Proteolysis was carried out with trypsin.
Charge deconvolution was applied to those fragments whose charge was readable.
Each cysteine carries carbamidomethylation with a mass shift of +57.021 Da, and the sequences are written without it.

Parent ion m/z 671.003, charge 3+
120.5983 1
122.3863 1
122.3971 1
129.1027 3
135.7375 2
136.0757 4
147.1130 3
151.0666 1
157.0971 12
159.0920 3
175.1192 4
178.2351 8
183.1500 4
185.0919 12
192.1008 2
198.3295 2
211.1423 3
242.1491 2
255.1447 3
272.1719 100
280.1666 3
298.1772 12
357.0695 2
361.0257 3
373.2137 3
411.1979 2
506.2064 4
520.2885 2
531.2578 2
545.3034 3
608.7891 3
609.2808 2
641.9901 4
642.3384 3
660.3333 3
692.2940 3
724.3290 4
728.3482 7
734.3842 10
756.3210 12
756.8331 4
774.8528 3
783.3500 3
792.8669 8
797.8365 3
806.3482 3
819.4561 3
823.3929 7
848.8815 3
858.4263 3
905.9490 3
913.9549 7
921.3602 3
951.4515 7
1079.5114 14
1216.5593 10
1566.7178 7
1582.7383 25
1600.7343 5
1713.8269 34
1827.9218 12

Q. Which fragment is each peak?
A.
y1	175.1192
y4	545.3034
y5	660.3333
y6	823.3929
y7	951.4515
y8	1079.5114
y9	1216.5593
y9 2+	608.7891
y12	1600.7343
y13	1713.8269
y14 2+	913.9549
y15 3+	641.9901
b2	185.0919
b3	298.1772
y8-H2O 2+	531.2578
y12-H2O	1582.7383
b3-H2O	280.1666
a2	157.0971
int PL-CO	183.1500
int PL	211.1423
int LQ	242.1491
immonium Y	136.0757

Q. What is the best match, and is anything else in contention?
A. SPLLQQQHQQYDEQLR (prob. 99%)